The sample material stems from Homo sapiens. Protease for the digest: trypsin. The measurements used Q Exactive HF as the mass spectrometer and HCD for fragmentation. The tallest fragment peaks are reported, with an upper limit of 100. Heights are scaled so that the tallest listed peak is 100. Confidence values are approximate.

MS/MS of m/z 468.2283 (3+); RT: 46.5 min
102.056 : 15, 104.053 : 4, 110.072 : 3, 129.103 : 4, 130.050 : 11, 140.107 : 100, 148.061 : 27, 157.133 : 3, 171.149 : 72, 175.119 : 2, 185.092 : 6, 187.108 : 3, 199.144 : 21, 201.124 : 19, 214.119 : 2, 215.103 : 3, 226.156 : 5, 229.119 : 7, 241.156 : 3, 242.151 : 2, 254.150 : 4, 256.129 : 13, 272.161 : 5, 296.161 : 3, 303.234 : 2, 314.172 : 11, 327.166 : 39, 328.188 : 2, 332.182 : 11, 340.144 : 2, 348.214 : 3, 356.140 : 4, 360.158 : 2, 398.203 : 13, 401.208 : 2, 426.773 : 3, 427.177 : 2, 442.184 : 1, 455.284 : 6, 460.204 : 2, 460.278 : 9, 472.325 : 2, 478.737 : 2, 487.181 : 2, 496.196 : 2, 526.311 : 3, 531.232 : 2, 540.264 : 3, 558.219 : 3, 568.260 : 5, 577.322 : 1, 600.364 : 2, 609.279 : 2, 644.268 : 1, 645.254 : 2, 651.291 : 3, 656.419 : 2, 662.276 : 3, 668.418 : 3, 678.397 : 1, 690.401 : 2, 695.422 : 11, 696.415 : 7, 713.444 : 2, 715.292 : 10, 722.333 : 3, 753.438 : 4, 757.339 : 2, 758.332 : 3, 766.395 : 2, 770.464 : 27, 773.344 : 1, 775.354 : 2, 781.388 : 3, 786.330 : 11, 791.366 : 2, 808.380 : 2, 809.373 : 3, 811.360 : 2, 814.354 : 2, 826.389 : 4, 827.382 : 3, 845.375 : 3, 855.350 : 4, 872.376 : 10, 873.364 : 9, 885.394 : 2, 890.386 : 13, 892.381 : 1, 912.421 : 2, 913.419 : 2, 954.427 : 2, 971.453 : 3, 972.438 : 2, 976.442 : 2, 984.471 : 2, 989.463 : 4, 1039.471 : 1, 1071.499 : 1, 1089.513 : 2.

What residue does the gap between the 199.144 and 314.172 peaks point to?
The spacing comes out at 115.028. That corresponds to aspartate (D), residue mass 115.027.

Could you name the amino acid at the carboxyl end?
That is glutamate (E).

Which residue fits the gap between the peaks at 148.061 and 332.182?
With a residue mass of 184.121, lysine (K) with propionylation matches the gap of 184.121.

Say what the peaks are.
148.061 = y1 +E; 332.182 = y2 +K[+56.0262]; 845.375 = y7; 1089.513 = y9 +LM; 199.144 = b2 +VV; 314.172 = b3 +D; 766.395 = b7; 913.419 = b8 +M[+15.9949]; 984.471 = b9 +A; 1071.499 = b10 +S; 130.050 = y1-H2O; 401.208 = y3-H2O; 781.388 = y7-CH4SO; 827.382 = y7-H2O; 912.421 = y8-CH4SO; 296.161 = b3-H2O; 171.149 = a2; 328.188 = int. VDL; 340.144 = int. MAH; 356.140 = int. AHM[+15.9949]; 360.158 = int. DLM; 427.177 = int. AHM[+15.9949]A; 487.181 = int. MAHM[+15.9949]; 102.056 = immonium E; 104.053 = immonium M; 110.072 = immonium H

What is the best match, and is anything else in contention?
VVDLMAHM[+15.9949]ASK[+56.0262]E
Confidence: 0.90